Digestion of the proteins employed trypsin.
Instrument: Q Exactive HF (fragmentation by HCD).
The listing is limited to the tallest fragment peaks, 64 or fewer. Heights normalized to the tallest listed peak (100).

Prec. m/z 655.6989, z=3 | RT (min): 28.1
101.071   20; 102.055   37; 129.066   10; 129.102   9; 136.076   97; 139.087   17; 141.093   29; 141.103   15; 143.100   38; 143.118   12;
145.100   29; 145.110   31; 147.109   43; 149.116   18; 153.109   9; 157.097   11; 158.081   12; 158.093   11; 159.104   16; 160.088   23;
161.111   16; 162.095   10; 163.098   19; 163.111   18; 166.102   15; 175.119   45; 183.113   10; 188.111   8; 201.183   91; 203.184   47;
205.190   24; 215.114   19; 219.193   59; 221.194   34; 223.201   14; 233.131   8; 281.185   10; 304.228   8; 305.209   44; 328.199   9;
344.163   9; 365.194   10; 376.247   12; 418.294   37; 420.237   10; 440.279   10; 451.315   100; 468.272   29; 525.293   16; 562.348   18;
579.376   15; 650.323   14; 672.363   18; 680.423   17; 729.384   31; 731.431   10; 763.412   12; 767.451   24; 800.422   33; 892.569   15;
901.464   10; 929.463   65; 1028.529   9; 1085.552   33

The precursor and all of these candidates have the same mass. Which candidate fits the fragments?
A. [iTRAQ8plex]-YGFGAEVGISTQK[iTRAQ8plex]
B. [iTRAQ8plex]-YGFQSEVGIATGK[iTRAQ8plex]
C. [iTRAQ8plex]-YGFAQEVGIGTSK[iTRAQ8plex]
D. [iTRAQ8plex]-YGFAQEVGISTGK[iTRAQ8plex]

Best fit: A

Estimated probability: 99%
Assignments: 101.071 (imm(Q)), 102.055 (imm(E)), 136.076 (imm(Y)), 305.209 (intact tag), 440.279 (a1), 451.315 (y1), 468.272 (b1), 525.293 (b2), 562.348 (y2-NH3), 579.376 (y2), 672.363 (b3), 680.423 (y3), 729.384 (b4), 767.451 (y4), 800.422 (b5), 901.464 (a6), 929.463 (b6), 1028.529 (b7), 1085.552 (b8)